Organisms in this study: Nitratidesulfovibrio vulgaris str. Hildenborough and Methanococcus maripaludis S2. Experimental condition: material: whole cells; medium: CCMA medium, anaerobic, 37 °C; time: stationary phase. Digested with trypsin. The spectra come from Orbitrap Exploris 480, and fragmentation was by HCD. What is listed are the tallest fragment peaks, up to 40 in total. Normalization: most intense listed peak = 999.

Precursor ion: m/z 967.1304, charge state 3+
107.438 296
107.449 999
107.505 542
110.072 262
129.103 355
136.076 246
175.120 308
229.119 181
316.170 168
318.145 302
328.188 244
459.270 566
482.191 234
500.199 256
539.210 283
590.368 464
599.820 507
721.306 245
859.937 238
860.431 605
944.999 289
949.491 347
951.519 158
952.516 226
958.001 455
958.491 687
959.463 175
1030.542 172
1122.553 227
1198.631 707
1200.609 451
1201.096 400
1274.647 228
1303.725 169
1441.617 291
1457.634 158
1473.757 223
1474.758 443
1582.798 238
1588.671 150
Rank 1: (pyro)-QTEGTGVDVYTHGEMLPANYYPAFKK
Conf.: 90%
Theoretical neutral mass: 2898.3534 Da
Backbone bonds with an ion: 7 of 25
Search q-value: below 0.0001
Organism: Nitratidesulfovibrio vulgaris
Precursor neutral mass: 2898.369 Da
Residues the ladder does not order: Q1-T5, G6-V7, D8-E14, P17-A18, N19-Y21, P22-K26
Peak assignments:
110.072 Imm-H
129.103 y1-H2O
136.076 Imm-Y
316.170 PAF internal
482.191 b5-H2O
500.199 b5
539.210 b6-H2O
590.368 y5
599.820 y10++
1030.542 y8
1122.553 y19++
1198.631 y10
1200.609 y21++
1457.634 b14
1588.671 b15